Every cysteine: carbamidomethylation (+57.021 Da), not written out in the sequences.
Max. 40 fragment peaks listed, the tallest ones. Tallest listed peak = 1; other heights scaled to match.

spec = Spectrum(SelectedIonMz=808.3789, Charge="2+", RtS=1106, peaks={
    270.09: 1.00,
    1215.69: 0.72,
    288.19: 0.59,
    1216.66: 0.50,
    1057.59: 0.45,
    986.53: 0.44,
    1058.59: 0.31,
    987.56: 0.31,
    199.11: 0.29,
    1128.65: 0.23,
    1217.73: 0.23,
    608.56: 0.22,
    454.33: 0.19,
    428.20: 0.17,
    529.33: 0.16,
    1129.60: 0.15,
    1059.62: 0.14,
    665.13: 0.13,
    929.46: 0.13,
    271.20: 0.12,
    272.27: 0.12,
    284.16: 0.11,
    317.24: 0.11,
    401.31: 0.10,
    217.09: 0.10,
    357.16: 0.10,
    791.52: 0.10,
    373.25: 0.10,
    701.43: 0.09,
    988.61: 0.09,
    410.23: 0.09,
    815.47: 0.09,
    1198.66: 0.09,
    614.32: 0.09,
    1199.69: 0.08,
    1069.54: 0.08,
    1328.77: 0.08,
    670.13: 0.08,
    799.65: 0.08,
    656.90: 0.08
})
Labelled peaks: b2-H2O = 199.11 | b2 = 217.09 | b3-H2O = 270.09 | b3 = 288.19 | y3 = 317.24 | a4 = 373.25 | b4 = 401.31 | y4 = 454.33 | y10++ = 529.33 | y12++ = 608.56 | y5 = 614.32 | y13++ = 665.13 | y6 = 701.43 | precursor-H2O++ = 799.65 | y7 = 815.47 | y8 = 929.46 | y9 = 986.53 | y9 isotope = 987.56 | y10 = 1057.59 | y10 isotope = 1058.59 | y11 = 1128.65 | y11 isotope = 1129.60 | y12-NH3 = 1198.66 | y12 = 1215.69 | y12 isotope = 1216.66 | y13 = 1328.77
Peptide candidates:
* DTAISAAGNNSCHGIK - 99%
Chemical formula: C64H106N22O25S | Monoisotopic mass: 1614.7420 Da | Precursor mass error: +0.8 ppm | Explained intensity: 81% | From protein: Uncharacterized protein (TGME49_235340, S8EWI7) | Organism: Toxoplasma gondii | Stretches of unproven order: D1-T2, G14-K16

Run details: Source organism: Toxoplasma gondii. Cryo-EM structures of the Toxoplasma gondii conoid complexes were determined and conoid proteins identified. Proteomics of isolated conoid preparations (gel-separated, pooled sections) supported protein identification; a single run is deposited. Digest: trypsin. Mass spectrometer: Orbitrap Eclipse. Fragment m/z values are accurate only to about 0.5.